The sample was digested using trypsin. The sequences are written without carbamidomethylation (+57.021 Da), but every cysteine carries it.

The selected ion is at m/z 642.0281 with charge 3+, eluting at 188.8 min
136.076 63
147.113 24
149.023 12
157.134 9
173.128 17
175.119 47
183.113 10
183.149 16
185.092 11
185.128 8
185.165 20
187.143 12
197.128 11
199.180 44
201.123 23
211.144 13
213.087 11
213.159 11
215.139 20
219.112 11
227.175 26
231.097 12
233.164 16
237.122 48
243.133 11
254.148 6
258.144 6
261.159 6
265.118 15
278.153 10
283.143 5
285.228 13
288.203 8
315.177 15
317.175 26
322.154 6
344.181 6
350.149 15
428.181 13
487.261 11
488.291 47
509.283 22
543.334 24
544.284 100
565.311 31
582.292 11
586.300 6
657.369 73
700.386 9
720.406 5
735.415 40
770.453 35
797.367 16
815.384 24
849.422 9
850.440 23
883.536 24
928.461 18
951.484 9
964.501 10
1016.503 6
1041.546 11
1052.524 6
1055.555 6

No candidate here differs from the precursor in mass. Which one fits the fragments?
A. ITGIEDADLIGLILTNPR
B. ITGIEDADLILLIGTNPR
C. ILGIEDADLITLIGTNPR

Choice B (ITGIEDADLILLIGTNPR).

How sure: almost certain
Annotation: [(544.284, "y5"), (657.369, "y6"), (175.119, "y1"), (770.453, "y7"), (815.384, "b8"), (883.536, "y8"), (215.139, "b2"), (928.461, "b9"), (797.367, "b8-H2O"), (187.143, "a2"), (197.128, "b2-H2O"), (487.261, "y4"), (1041.546, "b10"), (254.148, "b3-H2O")]
Another precursor seems to contribute: TYYWFLTTDGINYLR, 3+, precursor 642.65. Ions: b2 265.118, y2 288.203, b3 428.181, y4 565.311, y6 735.415, y7 850.440, y8 951.484